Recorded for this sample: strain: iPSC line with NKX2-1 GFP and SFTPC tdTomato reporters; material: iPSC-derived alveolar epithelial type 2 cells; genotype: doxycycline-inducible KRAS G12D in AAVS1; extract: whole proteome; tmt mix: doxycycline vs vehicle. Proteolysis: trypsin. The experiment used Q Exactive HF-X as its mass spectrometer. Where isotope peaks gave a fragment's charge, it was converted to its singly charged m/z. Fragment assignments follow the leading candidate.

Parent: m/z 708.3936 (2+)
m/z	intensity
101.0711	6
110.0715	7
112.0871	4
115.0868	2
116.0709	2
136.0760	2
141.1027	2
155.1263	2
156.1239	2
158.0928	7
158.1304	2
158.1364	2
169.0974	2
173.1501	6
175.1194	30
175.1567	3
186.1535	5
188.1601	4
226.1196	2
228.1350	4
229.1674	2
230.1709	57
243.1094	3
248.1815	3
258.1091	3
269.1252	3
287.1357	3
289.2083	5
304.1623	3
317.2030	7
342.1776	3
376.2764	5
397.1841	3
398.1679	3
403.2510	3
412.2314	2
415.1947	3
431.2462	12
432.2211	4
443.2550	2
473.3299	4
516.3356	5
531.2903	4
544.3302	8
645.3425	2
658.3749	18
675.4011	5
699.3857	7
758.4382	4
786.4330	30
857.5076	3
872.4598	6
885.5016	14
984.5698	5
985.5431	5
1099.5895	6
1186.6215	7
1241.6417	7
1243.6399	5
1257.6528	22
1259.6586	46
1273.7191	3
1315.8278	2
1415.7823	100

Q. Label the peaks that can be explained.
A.
| m/z | ion |
|---|---|
| 1415.78 | p |
| 230.17 | cleaved tag |
| 786.43 | b5 |
| 175.12 | y1 |
| 658.37 | b4 |
| 885.50 | b6 |
| 431.25 | b2 |
| 544.33 | b3 |
| 699.39 | p-H2O++ |
| 317.20 | b1 |
| 158.09 | y1-NH3 |
| 101.07 | imm Q |
| 872.46 | y7 |
| 1099.59 | y9 |
| 516.34 | a3 |
| 984.57 | b7 |
| 289.21 | a1 |
| 985.54 | y8 |
| 531.29 | y4 |
| 112.09 | imm R-NH3 |
| 432.22 | y3 |
| 758.44 | a5 |
| 403.25 | a2 |
| 304.16 | y2 |
| 287.14 | y2-NH3 |
| 342.18 | NLN internal |
| 857.51 | a6 |
| 415.19 | y3-NH3 |

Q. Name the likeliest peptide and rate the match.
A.
#1 (+229.16)-SNLNQVVQER, 0.99

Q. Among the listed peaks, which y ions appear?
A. y1, y2, y3, y4, y7, y8 and y9.